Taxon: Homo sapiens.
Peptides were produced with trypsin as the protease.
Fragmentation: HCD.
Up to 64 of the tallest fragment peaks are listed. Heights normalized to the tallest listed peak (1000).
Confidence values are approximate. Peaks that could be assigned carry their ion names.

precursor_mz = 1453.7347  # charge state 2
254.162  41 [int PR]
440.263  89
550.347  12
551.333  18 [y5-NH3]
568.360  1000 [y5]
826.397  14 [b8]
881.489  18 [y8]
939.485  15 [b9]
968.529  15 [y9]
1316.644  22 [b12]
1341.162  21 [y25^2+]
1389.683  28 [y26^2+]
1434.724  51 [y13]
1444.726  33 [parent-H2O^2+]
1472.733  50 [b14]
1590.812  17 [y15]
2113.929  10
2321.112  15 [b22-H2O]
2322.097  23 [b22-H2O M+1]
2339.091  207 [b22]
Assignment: KPPSEASELTFEGVPMTHSPTDPRPAK
Chance of being right: 0.90
Elemental formula: C127H200N34O42S | Calculated mass: 2905.4280 Da | Error: +9.2 ppm | Explained intensity: 93% | Backbone bonds with an ion: 9 of 26 | Protein: Myosin light chain kinase 2, skeletal/cardiac muscle (MYLK2, Q9H1R3) | Position in protein: 166-192 | Protein's organism: Homo sapiens | Measured neutral mass: 2905.455 Da | Order not fixed by the main ion series: P3-E8, T10-E12, G13-V14, P15-H18, P20-D22, P23-K27